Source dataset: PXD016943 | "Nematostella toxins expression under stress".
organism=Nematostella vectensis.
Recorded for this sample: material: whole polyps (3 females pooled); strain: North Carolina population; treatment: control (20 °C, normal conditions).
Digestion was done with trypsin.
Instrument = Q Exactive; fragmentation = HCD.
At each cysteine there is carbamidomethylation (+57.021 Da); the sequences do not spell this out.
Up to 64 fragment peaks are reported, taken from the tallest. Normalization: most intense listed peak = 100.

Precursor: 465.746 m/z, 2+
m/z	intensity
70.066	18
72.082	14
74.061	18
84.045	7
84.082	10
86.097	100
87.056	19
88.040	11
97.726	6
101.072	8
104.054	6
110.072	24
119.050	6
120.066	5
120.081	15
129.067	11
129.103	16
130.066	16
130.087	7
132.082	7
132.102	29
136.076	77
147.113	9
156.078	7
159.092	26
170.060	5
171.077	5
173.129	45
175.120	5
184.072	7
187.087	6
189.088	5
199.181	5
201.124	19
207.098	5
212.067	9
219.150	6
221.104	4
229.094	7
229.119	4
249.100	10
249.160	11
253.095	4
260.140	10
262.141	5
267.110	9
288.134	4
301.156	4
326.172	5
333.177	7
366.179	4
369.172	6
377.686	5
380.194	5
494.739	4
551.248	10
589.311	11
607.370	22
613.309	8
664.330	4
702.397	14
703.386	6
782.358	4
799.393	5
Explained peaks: 86.10 = imm. L/I, 132.10 = y1, 159.09 = imm. W, 87.06 = a1, 702.40 = y5, 88.04 = imm. D, 589.31 = y4, 212.07 = b2-NH3, 613.31 = b5, 229.09 = b2, 799.39 = b6, 782.36 = b6-NH3
Proposed peptides:
* NNLRDWL - tentative
Measured neutral mass: 929.477 Da